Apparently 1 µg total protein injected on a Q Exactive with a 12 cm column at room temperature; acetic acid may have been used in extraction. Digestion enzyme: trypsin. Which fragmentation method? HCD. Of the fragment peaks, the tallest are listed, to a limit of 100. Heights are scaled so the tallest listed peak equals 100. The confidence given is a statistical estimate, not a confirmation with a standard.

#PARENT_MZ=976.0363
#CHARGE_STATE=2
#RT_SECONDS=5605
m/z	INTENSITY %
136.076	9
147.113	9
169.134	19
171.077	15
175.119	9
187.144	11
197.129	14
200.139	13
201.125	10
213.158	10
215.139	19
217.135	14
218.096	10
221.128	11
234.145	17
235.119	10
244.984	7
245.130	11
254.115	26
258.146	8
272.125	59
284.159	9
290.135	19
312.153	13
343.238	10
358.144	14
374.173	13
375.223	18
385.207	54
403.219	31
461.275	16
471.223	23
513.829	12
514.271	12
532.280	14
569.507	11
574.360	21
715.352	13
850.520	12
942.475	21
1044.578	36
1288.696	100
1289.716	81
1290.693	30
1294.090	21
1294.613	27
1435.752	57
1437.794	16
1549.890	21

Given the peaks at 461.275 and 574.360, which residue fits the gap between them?
A residue mass of 113.084, that of leucine or isoleucine (L/I), matches the observed gap of 113.085.

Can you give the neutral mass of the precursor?
1950.058 Da, found by subtracting 1.00728 from the m/z and multiplying the difference by 2.

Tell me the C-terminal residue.
Lysine, symbol K.

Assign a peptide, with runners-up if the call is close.
TSTIIFPFPMEILGGISK
Confidence: 99%

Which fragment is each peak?
147.113 → y1
171.077 → b2-H2O
187.144 → int TI-CO
197.129 → int TI-H2O
201.125 → int IS
215.139 → int TI
217.135 → int FP-CO
234.145 → y2
245.130 → int FP
258.146 → int GIS
272.125 → b3-H2O
290.135 → b3
358.144 → int PME
374.173 → int MEI
375.223 → a4
385.207 → b4-H2O
403.219 → b4
461.275 → y5
574.360 → y6
715.352 → int PFPMEI
1044.578 → y10
1288.696 → y12

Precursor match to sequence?
With a calculated m/z of 976.0341, the error comes to +2.3 ppm.